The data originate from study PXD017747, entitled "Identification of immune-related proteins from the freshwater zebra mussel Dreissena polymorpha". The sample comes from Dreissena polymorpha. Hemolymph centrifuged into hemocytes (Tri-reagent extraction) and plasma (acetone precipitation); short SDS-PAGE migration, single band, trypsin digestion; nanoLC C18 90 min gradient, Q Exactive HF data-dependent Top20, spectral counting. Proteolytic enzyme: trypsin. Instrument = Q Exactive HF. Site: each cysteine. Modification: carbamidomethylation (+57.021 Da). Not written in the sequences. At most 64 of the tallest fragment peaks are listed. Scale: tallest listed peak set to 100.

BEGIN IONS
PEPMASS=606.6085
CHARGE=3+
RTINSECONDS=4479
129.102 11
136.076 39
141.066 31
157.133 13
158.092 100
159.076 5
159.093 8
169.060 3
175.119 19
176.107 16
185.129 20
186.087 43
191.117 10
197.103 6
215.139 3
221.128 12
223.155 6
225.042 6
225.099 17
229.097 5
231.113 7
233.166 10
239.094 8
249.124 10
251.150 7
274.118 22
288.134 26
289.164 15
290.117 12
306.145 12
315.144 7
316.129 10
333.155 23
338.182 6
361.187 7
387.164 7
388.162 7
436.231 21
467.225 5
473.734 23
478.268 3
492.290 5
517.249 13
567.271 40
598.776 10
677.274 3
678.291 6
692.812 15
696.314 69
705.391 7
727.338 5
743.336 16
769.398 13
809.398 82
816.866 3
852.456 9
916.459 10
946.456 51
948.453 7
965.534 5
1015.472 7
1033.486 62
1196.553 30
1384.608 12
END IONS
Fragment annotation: y_1 +R at 175.119 | y_3 +GG at 289.164 | y_4 +F at 436.231 | y_5 +M at 567.271 | y_6 +E at 696.314 | y_7 +L at 809.398 | y_8 +H at 946.456 | y_8++ at 473.734 | y_9 +S at 1033.486 | y_9++ at 517.249 | y_10 +Y at 1196.553 | y_10++ at 598.776 | y_12 +GM at 1384.608 | y_12++ at 692.812 | y_13++ +T at 743.336 | y_14++ +F at 816.866 | b_2 +NA at 186.087 | b_3 +F at 333.155 | y_9-H2O at 1015.472 | b_2-NH3 at 169.060 | b_3-H2O at 315.144 | b_3-NH3 at 316.129 | a_2 at 158.092 | TG-H2O internal at 141.066 | TG internal at 159.076 | SH-CO internal at 197.103 | FT-CO internal at 221.128 | HL-CO internal at 223.155 | SH internal at 225.099 | FT-H2O internal at 231.113 | FT internal at 249.124 | HL internal at 251.150 | FTG-H2O internal at 288.134 | TGM internal at 290.117 | FTG internal at 306.145 | SHL internal at 338.182 | YSH internal at 388.162 | SHLE internal at 467.225 | Imm-Y at 136.076
Hits:
1. NAFTGMYSHLEMFGGR 99%
Modifications: none; Formula: C80H116N22O23S2; Calculated monoisotopic mass: 1816.8025 Da; Intensity explained: 80%; Cleavages seen: 12 of 15; Protein match: Choice-of-anchor I domain-containing protein (DPMN_115196, A0A9D4KM07); Location: 390-405; Organism: Dreissena polymorpha; Residues the ladder does not order: N1-A2, G5-M6